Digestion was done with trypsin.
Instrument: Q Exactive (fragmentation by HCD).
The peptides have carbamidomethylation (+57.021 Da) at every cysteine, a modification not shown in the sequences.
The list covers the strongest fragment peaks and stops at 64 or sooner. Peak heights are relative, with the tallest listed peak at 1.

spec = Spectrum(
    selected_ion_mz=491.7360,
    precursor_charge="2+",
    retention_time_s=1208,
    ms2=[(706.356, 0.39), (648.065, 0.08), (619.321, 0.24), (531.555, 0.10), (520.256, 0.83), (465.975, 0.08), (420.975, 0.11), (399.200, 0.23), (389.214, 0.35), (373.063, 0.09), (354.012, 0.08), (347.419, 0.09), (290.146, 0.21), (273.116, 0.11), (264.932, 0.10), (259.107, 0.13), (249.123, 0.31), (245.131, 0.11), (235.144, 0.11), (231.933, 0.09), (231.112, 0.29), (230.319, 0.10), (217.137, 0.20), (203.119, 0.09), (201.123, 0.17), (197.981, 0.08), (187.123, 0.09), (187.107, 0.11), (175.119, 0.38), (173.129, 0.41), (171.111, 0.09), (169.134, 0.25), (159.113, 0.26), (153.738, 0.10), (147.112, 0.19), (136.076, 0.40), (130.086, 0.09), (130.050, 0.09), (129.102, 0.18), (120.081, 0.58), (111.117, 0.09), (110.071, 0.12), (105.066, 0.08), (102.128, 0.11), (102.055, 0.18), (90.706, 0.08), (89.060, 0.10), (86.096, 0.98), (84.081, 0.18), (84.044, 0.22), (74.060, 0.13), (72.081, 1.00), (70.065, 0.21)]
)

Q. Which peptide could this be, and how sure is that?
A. EFSVMVDR
Match confidence: 99%
Other candidates: none

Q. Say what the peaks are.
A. V immonium 72.08; E-H2O immonium 84.04; a1 102.06; F immonium 120.08; internal-SV-CO 159.11; y1 175.12; internal-SV 187.11; a2 249.12; b2-H2O 259.11; y2-NH3 273.12; y2 290.15; y3 389.21; y4 520.26; y5 619.32; y6 706.36